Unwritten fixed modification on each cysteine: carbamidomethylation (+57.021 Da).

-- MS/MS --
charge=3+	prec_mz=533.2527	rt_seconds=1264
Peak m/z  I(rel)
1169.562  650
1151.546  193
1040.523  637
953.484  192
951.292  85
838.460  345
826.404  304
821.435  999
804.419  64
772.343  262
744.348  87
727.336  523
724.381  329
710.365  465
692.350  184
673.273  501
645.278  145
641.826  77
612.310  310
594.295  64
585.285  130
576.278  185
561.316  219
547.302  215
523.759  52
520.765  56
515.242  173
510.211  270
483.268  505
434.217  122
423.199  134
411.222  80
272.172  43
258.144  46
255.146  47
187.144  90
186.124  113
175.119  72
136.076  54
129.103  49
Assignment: HGWEYVVDEPNPR [99%]
Modifications: none
Theoretical neutral mass: 1596.7321 Da
Precursor mass error: +2.6 ppm
Intensity explained: 35%
Bonds covered: 8 of 12
Source protein: NADH dehydrogenase [ubiquinone] iron-sulfur protein 4, mitochondrial (PPAR00522_LOCUS16427, A0A7S0VGQ2)
Position in protein: 140-152
Precursor neutral mass: 1596.736 Da
Order taken from the database: H1-E4, P10-N11
Assigned peaks: 175.12 = y(1), 272.17 = y(2), 483.27 = y(4), 612.31 = y(5), 727.34 = y(6), 826.40 = y(7), 510.21 = b(4), 673.27 = b(5), 772.34 = b(6), 255.15 = y(2)-NH3, 594.30 = y(5)-H2O, 645.28 = a(5), 744.35 = a(6), 136.08 = Imm-Y
Probably co-isolated: NVTLESDKYICVR [z=3] - 434.22 = y(3), 547.30 = y(4), 710.37 = y(5), 838.46 = y(6), 953.48 = y(7), 1040.52 = y(8), 1169.56 = y(9)

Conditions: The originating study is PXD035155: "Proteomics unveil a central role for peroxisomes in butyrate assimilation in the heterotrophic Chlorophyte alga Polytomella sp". Taxon: Polytomella sp. SAG 198.80. Recorded for this sample: strain: SAG 198.80; material: cells; medium: HAP medium with acetate (1 gC/L); time: exponential growth phase. The sample was digested using trypsin. The data come from Q Exactive HF.